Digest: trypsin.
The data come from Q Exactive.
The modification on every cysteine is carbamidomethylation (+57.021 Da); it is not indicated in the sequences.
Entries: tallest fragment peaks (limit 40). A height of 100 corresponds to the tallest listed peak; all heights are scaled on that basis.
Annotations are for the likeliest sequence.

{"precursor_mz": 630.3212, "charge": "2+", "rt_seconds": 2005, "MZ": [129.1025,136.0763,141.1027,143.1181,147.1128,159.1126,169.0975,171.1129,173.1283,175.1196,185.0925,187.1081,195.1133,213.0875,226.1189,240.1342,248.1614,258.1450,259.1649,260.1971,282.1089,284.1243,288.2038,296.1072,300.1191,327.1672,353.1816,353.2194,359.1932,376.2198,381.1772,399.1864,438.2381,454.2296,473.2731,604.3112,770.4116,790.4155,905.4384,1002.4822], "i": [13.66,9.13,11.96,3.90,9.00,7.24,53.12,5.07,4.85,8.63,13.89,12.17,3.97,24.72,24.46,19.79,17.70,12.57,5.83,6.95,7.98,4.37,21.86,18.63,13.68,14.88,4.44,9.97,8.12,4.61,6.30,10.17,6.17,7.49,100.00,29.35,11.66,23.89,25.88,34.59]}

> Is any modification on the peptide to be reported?
No, nothing to report.

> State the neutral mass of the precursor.
That works out to 1258.628 Da: (m/z − 1.00728) × 2.

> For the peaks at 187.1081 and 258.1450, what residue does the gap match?
The interval measures 71.0369 and matches alanine (A), residue mass 71.0371.

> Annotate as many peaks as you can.
y1-H2O 129.1025, y1 147.1128, a2 159.1126, b2-H2O 169.0975, PD-CO internal 185.0925, b2 187.1081, PD internal 213.0875, PQ internal 226.1189, b3-H2O 240.1342, y2 248.1614, b3 258.1450, PDS-H2O internal 282.1089, APD internal 284.1243, PDS internal 300.1191, PQT internal 327.1672, y3-NH3 359.1932, y3 376.2198, PDSV internal 399.1864, y4 473.2731, y5 604.3112, y7 790.4155, y8 905.4384, y9 1002.4822

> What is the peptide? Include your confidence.
VSAPDSVMPQTK [confident]

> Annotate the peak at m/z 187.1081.
m/z 187.1081 is b2: the first 2 residues (VS), charge 1+.

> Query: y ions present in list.
y1, y2, y3, y4, y5, y7, y8 and y9.

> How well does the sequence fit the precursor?
The calculated m/z is 630.3186, so the error is +4.1 ppm.